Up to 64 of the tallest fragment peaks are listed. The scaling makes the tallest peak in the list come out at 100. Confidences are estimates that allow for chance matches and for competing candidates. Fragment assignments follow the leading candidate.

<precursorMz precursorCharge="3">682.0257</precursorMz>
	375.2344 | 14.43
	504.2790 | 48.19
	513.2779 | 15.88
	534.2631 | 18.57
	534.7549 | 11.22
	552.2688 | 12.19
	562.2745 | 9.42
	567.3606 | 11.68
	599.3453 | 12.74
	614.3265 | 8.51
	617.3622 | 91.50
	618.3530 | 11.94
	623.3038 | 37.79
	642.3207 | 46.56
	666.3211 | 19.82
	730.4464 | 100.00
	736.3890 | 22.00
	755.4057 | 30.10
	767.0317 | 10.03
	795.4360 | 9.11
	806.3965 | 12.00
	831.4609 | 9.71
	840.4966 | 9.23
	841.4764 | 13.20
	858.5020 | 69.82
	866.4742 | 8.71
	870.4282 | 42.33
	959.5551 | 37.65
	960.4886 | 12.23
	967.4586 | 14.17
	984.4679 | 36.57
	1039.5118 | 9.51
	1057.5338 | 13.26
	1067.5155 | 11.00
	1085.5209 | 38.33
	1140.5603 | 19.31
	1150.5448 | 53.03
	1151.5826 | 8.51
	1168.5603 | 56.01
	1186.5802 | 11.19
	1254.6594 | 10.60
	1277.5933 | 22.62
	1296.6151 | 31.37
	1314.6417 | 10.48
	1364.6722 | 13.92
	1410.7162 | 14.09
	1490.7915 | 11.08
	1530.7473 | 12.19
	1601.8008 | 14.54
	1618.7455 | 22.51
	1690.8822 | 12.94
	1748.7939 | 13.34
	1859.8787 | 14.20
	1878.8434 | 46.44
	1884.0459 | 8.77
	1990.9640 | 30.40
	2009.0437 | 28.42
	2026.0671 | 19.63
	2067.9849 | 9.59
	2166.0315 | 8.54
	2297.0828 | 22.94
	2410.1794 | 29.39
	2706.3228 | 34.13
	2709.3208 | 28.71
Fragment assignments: 375.2344 = y3+ +SIR, 504.2790 = y4+ +E, 617.3622 = y5+ +L, 730.4464 = y6+ +L, 858.5020 = y7+ +Q, 959.5551 = y8+ +T, 513.2779 = b4+, 642.3207 = b5+ +E, 755.4057 = b6+ +L, 870.4282 = b7+ +D, 984.4679 = b8+ +N, 1085.5209 = b9+ +T, 1186.5802 = b10+ +T, 1314.6417 = b11+ +Q, 599.3453 = y5-H2O+, 840.4966 = y7-H2O+, 841.4764 = y7-NH3+, 967.4586 = b8-NH3+, 1067.5155 = b9-H2O+, 534.2631 = b9-H2O++, 534.7549 = b9-NH3++, 1168.5603 = b10-H2O+, 1296.6151 = b11-H2O+, 614.3265 = a5+, 1057.5338 = a9+
Candidate: RLQDELDNTTQLLESIR
Assignment confidence: 0.99
Backbone bonds with an ion: 11 of 16; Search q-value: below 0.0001; Precursor neutral mass: 2043.055 Da

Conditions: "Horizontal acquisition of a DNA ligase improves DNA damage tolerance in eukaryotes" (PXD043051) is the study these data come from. Derived from Adineta vaga. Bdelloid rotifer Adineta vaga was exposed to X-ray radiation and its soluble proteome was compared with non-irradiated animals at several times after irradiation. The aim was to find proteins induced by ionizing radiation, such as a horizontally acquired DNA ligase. Recorded for this sample: material: whole animal soluble protein extract. Protease for the digest: trypsin. Instrument: timsTOF Pro.